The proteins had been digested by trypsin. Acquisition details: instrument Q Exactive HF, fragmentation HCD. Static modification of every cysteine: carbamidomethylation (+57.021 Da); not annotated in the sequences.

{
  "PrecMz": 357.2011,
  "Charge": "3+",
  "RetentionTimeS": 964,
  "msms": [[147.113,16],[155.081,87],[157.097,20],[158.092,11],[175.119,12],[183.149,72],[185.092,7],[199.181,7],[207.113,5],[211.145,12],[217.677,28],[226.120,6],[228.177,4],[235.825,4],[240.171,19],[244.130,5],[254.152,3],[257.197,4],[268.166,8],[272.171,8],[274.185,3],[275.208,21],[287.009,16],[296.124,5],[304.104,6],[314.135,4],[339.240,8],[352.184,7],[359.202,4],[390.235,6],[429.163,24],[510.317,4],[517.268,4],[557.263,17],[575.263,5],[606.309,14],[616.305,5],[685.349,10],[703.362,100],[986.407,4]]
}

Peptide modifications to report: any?
Nope.

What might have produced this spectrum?
VGPIPSEDKK
Conf.: very strong

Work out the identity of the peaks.
y6 at 703.362; int. PSED at 429.163; y2 at 275.208; b2 at 157.097; y1 at 147.113; y5 at 606.309; y6-H2O at 685.349; int. GPI at 268.166; y6++ at 352.184; y3 at 390.235; int. PSE-H2O at 296.124; y2-H2O at 257.197; int. PSE at 314.135; b3 at 254.152

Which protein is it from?
Fragile X messenger ribonucleoprotein 1 (FMR1, A0A3Q1LTC7), residues 533 to 542.

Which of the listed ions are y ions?
y1, y2, y3, y5 and y6.

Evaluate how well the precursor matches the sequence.
Since the calculated m/z is 357.2011, the error works out to -0.1 ppm.